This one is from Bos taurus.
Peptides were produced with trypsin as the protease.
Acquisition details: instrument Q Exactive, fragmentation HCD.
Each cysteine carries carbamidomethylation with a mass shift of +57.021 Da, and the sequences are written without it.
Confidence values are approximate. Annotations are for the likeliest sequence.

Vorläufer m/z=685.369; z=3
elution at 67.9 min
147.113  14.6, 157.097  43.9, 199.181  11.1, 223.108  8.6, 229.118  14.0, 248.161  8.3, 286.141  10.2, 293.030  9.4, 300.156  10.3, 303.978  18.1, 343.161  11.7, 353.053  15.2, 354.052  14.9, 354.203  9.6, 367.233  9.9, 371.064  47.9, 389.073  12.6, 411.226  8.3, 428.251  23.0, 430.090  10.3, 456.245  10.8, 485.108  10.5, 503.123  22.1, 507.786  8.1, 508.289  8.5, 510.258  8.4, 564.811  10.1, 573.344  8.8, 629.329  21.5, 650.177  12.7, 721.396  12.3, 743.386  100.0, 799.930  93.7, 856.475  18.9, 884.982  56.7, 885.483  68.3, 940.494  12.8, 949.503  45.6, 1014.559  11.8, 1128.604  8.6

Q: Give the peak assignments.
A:
147.113	y1
157.097	b2
229.118	int VE
248.161	y2
286.141	b3
300.156	int EGL
343.161	b4
428.251	a5
456.245	b5
507.786	y9++
508.289	y9++ 13C
564.811	y10++
629.329	y11++
743.386	y13++
799.930	y14++
856.475	y15++
884.982	y16++
885.483	y16++ 13C
940.494	y17-H2O++
949.503	y17++
1128.604	y10

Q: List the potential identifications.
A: GVEGLIDIENPNRVAQTTK
Confidence: very strong

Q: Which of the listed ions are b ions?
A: b2, b3, b4 and b5.

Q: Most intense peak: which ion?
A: m/z 743.386 is due to y13++, that is, the last 13 residues (DIENPNRVAQTTK), charge 2+.